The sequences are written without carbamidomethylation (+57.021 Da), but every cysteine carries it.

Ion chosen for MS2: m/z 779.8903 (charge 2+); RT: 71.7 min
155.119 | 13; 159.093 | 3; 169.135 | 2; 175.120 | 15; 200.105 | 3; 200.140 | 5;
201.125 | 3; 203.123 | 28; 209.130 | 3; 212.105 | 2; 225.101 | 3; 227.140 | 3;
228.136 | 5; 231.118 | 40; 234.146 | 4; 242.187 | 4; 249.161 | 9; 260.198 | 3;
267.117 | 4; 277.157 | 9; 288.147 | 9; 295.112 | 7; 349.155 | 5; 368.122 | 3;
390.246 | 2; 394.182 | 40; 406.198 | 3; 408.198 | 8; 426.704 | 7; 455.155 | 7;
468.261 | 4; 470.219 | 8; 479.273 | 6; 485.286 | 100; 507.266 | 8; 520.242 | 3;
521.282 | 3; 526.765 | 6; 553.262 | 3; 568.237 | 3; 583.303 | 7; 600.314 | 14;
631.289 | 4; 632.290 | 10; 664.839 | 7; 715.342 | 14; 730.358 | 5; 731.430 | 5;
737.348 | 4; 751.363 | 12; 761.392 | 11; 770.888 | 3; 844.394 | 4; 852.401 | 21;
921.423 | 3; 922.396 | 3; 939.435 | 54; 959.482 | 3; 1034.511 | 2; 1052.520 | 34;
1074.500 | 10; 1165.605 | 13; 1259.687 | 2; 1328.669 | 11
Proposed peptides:
  VMYLLSHDDPNVR 0.99
Molecular formula: C68H107N19O21S; Theoretical neutral mass: 1557.7610 Da; Precursor error: +3.3 ppm; Share of listed intensity explained: 79%; Bonds covered: 10 of 12; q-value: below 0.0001; Species: Bombyx mori; Precursor neutral mass: 1557.766 Da
Ion assignments: y4+ 485.286, y8+ 939.435, b3+ 394.182, b2+ 231.118, y9+ 1052.520, a2+ 203.123, y7+ 852.401, y1+ 175.120, y5+ 600.314, y6+ 715.342, y10+ 1165.605, y11+ 1328.669, b9+ 1074.500, int. YL 277.157, int. YL-CO 249.161, int. MYL 408.198, y8++ 470.219, b4+ 507.266, y10++ 583.303, int. MY 295.112, y7++ 426.704, y11++ 664.839, int. SHDD 455.155, a4+ 479.273, y9++ 526.765, y12++ 730.358, y4-NH3+ 468.261, int. MY-CO 267.117, int. HDD 368.122, y8-H2O+ 921.423, int. SH 225.101, int. LS 201.125, int. MYLL 521.282, precursor-H2O++ 770.888, y9-H2O+ 1034.511, int. PN 212.105

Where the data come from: Sample species: Bombyx mori. Recorded for this sample: material: whole animal; time: egg, freshly laid (white); stage: egg. Proteolysis was carried out with trypsin. Peptides were fragmented with HCD and the spectra were recorded on Orbitrap Exploris 480.